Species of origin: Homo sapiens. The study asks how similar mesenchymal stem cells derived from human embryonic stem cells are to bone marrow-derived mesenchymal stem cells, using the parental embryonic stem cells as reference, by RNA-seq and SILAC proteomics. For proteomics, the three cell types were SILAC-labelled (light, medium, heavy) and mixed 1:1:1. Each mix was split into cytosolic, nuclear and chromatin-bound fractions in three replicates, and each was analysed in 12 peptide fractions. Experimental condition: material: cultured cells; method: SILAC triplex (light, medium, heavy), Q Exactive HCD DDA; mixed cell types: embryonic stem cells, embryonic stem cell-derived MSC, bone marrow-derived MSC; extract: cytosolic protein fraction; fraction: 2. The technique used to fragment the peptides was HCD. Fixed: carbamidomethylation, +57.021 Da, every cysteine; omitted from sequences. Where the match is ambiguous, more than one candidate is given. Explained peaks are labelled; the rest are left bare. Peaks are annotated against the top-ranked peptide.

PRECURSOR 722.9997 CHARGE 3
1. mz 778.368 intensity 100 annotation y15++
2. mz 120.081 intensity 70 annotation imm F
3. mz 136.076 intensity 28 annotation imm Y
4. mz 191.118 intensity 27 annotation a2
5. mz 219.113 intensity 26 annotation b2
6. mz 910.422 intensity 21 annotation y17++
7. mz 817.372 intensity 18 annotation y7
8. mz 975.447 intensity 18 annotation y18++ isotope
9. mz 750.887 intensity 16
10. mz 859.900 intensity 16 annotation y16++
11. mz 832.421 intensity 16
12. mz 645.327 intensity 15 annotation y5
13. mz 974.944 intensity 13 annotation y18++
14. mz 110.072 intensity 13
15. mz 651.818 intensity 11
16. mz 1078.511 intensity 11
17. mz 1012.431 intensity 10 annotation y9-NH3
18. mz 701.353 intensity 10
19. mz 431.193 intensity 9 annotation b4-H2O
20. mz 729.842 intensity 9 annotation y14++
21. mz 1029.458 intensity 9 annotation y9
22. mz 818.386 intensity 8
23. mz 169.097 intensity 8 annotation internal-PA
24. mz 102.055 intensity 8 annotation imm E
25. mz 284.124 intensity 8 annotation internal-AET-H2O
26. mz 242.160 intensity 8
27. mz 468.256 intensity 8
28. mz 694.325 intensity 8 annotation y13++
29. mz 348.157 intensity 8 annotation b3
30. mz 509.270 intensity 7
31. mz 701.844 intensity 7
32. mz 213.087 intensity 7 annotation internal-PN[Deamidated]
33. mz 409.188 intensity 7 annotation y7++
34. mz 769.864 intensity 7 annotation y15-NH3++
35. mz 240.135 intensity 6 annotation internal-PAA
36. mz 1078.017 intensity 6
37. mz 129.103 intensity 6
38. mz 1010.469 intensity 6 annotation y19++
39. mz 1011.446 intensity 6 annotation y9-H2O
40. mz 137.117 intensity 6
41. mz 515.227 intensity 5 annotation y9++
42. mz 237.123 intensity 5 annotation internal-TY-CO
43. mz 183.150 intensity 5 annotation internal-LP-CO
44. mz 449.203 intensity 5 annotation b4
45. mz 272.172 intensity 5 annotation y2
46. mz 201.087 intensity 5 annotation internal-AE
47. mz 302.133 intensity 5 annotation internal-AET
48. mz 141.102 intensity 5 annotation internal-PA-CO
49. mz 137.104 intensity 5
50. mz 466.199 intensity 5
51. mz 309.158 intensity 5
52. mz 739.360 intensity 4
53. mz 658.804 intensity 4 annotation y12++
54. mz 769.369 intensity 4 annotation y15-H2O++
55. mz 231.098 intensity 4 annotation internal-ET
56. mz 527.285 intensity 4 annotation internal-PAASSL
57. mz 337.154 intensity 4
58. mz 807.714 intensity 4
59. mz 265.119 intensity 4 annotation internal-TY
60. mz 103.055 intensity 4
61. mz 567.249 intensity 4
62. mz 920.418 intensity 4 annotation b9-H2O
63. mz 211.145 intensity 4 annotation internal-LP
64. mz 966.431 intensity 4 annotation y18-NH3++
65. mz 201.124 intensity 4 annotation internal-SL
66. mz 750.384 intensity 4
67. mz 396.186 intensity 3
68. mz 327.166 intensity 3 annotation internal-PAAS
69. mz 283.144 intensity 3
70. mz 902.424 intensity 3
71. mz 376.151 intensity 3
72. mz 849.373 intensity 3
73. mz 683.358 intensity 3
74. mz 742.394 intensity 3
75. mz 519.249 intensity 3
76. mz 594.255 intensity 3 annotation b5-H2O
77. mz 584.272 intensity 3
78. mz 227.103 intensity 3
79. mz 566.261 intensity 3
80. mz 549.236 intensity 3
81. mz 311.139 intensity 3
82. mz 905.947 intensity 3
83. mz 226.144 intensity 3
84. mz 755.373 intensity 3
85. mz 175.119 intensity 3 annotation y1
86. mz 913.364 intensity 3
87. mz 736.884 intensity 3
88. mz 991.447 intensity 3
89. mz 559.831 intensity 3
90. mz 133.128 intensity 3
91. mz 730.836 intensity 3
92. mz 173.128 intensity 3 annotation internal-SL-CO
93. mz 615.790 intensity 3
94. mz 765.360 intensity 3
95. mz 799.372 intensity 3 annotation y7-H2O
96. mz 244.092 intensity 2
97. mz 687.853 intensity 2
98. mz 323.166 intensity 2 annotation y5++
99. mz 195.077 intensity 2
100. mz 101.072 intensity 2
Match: FAETYPAASSLPN[Deamidated]GDCGRPR
Match probability: 0.99
Lower-ranked matches: nothing close
Modified residues: deamidation on N13 | Formula: C92H139N27O32S | Calculated monoisotopic mass: 2165.9800 Da | Matched intensity: 69% | Backbone bonds with an ion: 13 of 19 | From protein: Adenylosuccinate synthetase isozyme 2 (ADSS2, P30520) | Position in protein: 3-22 | Protein's organism: Homo sapiens | Residues the ladder does not order: S9-L11, P12-N13, G14-D15, C16-R18